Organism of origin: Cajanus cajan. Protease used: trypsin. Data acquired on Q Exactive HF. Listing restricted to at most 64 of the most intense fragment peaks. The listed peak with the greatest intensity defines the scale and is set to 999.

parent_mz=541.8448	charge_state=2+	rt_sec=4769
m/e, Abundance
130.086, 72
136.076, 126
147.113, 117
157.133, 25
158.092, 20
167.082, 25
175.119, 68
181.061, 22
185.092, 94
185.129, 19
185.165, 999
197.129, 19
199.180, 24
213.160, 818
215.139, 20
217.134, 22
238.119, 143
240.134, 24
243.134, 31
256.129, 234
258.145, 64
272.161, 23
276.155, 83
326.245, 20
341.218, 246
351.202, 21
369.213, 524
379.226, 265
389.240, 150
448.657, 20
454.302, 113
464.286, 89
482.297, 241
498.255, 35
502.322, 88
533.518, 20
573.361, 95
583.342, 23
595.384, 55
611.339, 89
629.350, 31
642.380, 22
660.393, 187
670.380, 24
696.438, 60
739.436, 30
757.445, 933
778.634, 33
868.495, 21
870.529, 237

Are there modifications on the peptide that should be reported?
No.

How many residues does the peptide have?
10 amino acid residues.

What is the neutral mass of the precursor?
From (m/z − 1.00728) × 2 we get 1081.675 Da.

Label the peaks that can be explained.
a2 185.17
y7 757.45
b2 213.16
int(IPSA) 369.21
y7^2 379.23
int(PSALI) 482.30
y8 870.53
int(PSA) 256.13
y6 660.39
y3 389.24
int(PSA-H2O) 238.12
y1 147.11
y5 573.36
int(PS) 185.09
int(PSALIE) 611.34
y4 502.32
y2 276.16
y1-NH3 130.09
y2-H2O 258.15
int(IE) 243.13
y7-H2O 739.44
int(PS-H2O) 167.08
int(AL-CO) 157.13
int(SAL) 272.16
y6-H2O 642.38
int(IE-CO) 215.14
b3 326.25
int(AL) 185.13

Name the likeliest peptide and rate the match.
IVIPSALIEK
Chance of being right: 99%

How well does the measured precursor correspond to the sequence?
Calculated m/z 541.8446 implies an error of +0.3 ppm.

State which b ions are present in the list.
b2 and b3.